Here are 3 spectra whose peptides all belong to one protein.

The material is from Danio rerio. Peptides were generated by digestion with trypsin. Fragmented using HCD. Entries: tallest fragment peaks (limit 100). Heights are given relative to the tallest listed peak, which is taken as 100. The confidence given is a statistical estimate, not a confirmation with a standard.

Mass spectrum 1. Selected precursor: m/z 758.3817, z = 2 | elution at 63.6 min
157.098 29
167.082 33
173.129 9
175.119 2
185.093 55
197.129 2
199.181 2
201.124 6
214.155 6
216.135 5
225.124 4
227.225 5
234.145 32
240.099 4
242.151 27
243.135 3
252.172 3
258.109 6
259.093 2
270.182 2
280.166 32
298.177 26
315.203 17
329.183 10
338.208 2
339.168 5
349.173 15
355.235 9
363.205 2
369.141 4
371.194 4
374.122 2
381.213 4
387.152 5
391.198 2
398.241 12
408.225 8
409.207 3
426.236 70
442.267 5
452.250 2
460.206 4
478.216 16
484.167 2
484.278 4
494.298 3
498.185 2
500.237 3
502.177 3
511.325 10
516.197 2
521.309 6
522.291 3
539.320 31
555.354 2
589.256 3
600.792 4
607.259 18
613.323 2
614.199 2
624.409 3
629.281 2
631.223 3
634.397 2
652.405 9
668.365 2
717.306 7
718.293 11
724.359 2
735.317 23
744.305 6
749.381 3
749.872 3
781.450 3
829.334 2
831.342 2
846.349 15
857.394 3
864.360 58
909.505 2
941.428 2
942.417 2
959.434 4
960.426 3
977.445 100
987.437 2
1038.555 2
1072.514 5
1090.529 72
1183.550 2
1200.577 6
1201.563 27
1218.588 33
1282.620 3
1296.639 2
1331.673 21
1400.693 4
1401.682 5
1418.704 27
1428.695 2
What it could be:
#1 PSLQIIEQEEDSK 99%
Ions assigned:
m/z 977.445: y8
m/z 1090.529: y9
m/z 426.236: b4
m/z 864.360: y7
m/z 185.093: b2
m/z 1218.588: y10
m/z 167.082: b2-H2O
m/z 234.145: y2
m/z 280.166: b3-H2O
m/z 539.320: b5
m/z 157.098: a2
m/z 1418.704: y12
m/z 1201.563: y10-NH3
m/z 242.151: int. LQ
m/z 298.177: b3
m/z 735.317: y6
m/z 1331.673: y11
m/z 607.259: y5
m/z 478.216: y4
m/z 846.349: y7-H2O
m/z 349.173: y3
m/z 398.241: a4
m/z 718.293: y6-NH3
m/z 511.325: a5
m/z 329.183: int. SLQ
m/z 355.235: int. LQI
m/z 173.129: int. SL-CO
m/z 652.405: b6
m/z 408.225: b4-H2O
m/z 717.306: y6-H2O
m/z 258.109: int. EQ
m/z 1200.577: y10-H2O
m/z 214.155: int. LQ-CO
m/z 521.309: b5-H2O
m/z 201.124: int. SL
m/z 442.267: int. SLQI
m/z 216.135: y2-H2O
m/z 1072.514: y9-H2O
m/z 387.152: int. EQE
m/z 1401.682: y12-NH3
m/z 600.792: y10-H2O²⁺
m/z 959.434: y8-H2O
m/z 240.099: int. EQ-H2O
m/z 460.206: y4-H2O
m/z 371.194: int. IEQ
m/z 225.124: int. IE-H2O
m/z 369.141: int. EQE-H2O
m/z 484.278: int. QIIE
m/z 1400.693: y12-H2O
m/z 409.207: b4-NH3
m/z 781.450: b7
m/z 749.872: precursor-NH3²⁺
m/z 500.237: int. IEQE
m/z 243.135: int. IE
m/z 522.291: b5-NH3
m/z 960.426: y8-NH3
m/z 624.409: a6
m/z 749.381: precursor-H2O²⁺
m/z 1282.620: b11
m/z 502.177: int. QEED
m/z 270.182: a3
m/z 909.505: b8
m/z 259.093: int. EE
m/z 1038.555: b9
m/z 634.397: b6-H2O
m/z 516.197: int. EQEE
m/z 374.122: int. EED

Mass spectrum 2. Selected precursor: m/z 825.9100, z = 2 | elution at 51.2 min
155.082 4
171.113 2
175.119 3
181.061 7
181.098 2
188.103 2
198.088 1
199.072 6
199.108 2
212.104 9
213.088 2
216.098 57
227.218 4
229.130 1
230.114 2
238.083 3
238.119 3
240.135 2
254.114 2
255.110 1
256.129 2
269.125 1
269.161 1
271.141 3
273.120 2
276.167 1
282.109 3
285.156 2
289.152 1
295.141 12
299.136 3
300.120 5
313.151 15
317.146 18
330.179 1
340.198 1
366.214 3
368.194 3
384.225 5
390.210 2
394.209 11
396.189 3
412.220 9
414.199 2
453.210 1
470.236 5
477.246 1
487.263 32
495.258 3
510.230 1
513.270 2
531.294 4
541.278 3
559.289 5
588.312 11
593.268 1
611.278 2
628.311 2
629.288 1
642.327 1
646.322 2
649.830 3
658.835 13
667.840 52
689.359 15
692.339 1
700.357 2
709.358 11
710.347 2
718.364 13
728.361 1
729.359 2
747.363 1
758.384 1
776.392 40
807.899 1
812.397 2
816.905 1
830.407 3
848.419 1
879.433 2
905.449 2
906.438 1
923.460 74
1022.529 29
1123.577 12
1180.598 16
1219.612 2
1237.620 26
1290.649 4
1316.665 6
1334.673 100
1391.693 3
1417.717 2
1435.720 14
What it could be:
#1 SQTPGGTVFSTTPGGTR 99%
Ions assigned:
m/z 1334.673: y14
m/z 923.460: y9
m/z 216.098: b2
m/z 667.840: y14²⁺
m/z 776.392: y8
m/z 487.263: y5
m/z 1022.529: y10
m/z 1237.620: y13
m/z 317.146: b3
m/z 1180.598: y12
m/z 689.359: y7
m/z 313.151: int. TPGG
m/z 1435.720: y15
m/z 718.364: y15²⁺
m/z 658.835: y14-H2O²⁺
m/z 1123.577: y11
m/z 709.358: y15-H2O²⁺
m/z 588.312: y6
m/z 212.104: int. PGG
m/z 412.220: int. PGGTV
m/z 199.072: b2-NH3
m/z 1316.665: y14-H2O
m/z 300.120: b3-NH3
m/z 559.289: int. PGGTVF
m/z 470.236: y5-NH3
m/z 155.082: int. PG
m/z 238.119: int. TPG-H2O
m/z 175.119: y1
m/z 396.189: b4-H2O
m/z 299.136: b3-H2O
m/z 171.113: int. TP-CO
m/z 199.108: int. TP
m/z 1219.612: y13-H2O
m/z 188.103: a2
m/z 414.199: b4
m/z 905.449: y9-H2O
m/z 710.347: b8-H2O
m/z 611.278: b7-H2O
m/z 390.210: y4
m/z 256.129: int. TPG
m/z 181.098: int. TP-H2O
m/z 1417.717: y15-H2O
m/z 230.114: int. QT
m/z 198.088: b2-H2O
m/z 629.288: b7
m/z 510.230: b6-H2O
m/z 758.384: y8-H2O
m/z 453.210: b5-H2O
m/z 728.361: b8
m/z 816.905: precursor-H2O²⁺
m/z 906.438: y9-NH3
m/z 276.167: y2
m/z 289.152: a3

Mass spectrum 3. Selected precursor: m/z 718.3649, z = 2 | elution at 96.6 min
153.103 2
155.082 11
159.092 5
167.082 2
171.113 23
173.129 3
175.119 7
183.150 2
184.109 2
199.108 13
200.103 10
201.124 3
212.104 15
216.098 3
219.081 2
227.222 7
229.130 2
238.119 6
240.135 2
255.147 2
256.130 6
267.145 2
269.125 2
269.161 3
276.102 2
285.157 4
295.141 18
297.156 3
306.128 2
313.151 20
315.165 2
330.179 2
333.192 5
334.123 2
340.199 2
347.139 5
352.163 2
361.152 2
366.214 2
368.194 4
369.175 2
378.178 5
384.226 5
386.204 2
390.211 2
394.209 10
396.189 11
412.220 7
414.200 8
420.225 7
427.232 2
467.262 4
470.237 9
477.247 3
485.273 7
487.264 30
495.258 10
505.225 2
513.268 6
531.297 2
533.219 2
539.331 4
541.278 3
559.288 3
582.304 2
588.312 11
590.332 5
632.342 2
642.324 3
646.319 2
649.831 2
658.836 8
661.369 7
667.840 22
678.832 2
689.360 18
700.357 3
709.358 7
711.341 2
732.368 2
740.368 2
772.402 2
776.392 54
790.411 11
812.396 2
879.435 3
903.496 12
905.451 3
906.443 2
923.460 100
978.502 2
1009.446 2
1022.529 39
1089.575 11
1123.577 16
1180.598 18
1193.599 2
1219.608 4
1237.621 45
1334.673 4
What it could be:
#1 TPGGTVFSTTPGGTR 99%
Ions assigned:
m/z 923.460: y9
m/z 776.392: y8
m/z 1237.621: y13
m/z 1022.529: y10
m/z 487.264: y5
m/z 171.113: a2
m/z 667.840: y14²⁺
m/z 313.151: b4
m/z 689.360: y7
m/z 295.141: b4-H2O
m/z 1180.598: y12
m/z 1123.577: y11
m/z 212.104: int. PGG
m/z 199.108: b2
m/z 155.082: int. PG
m/z 588.312: y6
m/z 396.189: b5-H2O
m/z 495.258: b6-H2O
m/z 470.237: y5-NH3
m/z 658.836: y14-H2O²⁺
m/z 414.200: b5
m/z 412.220: int. PGGTV
m/z 709.358: precursor-H2O²⁺
m/z 175.119: y1
m/z 485.273: a6
m/z 238.119: b3-H2O
m/z 256.130: b3
m/z 513.268: b6
m/z 333.192: y3
m/z 1219.608: y13-H2O
m/z 285.157: a4
m/z 1334.673: y14
m/z 559.288: int. PGGTVF
m/z 905.451: y9-H2O
m/z 216.098: int. GGT
m/z 201.124: int. TV
m/z 173.129: int. TV-CO
m/z 642.324: b7-H2O
m/z 390.211: y4
m/z 906.443: y9-NH3
m/z 386.204: a5
m/z 315.165: int. GGTV

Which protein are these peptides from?
Eukaryotic translation initiation factor 4E-binding protein 3 (eif4ebp3, Q5U3D2).

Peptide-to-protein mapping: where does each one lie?
SQTPGGTVFSTTPGGTR (30-46), TPGGTVFSTTPGGTR (32-46), PSLQIIEQEEDSK (79-91).

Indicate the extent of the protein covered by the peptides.
30 of 104 residues covered (29%).